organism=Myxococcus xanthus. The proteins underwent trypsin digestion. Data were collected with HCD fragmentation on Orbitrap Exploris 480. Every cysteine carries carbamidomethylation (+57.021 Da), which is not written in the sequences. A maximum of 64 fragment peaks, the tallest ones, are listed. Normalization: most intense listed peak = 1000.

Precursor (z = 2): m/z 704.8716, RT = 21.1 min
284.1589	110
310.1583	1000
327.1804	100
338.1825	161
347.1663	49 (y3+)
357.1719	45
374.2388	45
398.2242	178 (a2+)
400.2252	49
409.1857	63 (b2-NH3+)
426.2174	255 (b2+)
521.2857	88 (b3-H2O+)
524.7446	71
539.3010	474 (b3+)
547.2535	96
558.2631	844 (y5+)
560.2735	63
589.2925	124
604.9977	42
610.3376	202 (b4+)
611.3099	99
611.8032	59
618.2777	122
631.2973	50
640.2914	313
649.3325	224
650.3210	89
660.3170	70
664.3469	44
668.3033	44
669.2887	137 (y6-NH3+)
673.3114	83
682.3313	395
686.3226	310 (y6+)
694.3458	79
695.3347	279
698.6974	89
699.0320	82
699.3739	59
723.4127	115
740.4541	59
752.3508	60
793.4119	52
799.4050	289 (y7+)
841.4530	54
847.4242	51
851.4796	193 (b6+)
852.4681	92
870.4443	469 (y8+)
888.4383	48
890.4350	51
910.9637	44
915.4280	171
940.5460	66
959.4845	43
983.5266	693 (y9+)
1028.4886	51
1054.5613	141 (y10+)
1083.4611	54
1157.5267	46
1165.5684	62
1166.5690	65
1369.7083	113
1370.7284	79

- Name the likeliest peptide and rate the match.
  K[Biotin]ALALQPNDGR
How sure: probable

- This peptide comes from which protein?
  Tetratricopeptide repeat protein (HNV28_30565, A0A7Y4INN8), residues 298 to 308; the same sequence is also encoded elsewhere (other genes: 1).